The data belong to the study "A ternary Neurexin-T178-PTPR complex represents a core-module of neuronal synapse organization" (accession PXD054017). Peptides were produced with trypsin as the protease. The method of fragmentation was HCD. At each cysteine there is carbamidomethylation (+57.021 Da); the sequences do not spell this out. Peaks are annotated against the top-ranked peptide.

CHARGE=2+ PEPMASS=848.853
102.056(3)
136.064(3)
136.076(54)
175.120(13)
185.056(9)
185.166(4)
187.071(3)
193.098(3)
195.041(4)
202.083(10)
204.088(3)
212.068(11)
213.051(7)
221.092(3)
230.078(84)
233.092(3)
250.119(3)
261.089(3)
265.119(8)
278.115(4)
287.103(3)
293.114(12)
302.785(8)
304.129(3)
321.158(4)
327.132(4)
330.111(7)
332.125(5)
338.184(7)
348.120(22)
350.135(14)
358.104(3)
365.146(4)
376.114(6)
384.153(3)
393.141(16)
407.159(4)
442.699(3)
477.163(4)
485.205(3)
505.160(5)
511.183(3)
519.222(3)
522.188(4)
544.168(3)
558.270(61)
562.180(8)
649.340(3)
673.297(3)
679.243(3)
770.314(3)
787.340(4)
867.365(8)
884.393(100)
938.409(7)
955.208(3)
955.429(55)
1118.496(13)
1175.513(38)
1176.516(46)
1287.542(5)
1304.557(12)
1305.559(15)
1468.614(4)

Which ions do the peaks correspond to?
  175.120 y1
  338.184 y2
  558.270 y4
  673.297 y5
  787.340 y6
  884.393 y7
  442.699 y7²⁺
  955.429 y8
  1118.496 y9
  1175.513 y10
  1304.557 y11
  230.078 b2
  393.141 b3
  522.188 b4
  321.158 y2-NH3
  770.314 y6-NH3
  867.365 y7-NH3
  938.409 y8-NH3
  1287.542 y11-NH3
  212.068 b2-H2O
  213.051 b2-NH3
  376.114 b3-NH3
  505.160 b4-NH3
  562.180 b5-NH3
  202.083 a2
  365.146 a3
  187.071 int. EG
  193.098 int. GY-CO
  221.092 int. GY
  250.119 int. NY-CO
  265.119 int. YE-CO
  278.115 int. NY
  293.114 int. YE
  327.132 int. PND
  332.125 int. YEG-H2O
  350.135 int. YEG
  384.153 int. PNDG
  407.159 int. NYE
  102.056 Imm-E
  136.076 Imm-Y
  1176.516 y10 isotope
  1305.559 y11 isotope

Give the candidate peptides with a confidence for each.
1) DNYEGYAPNDGYYR	99%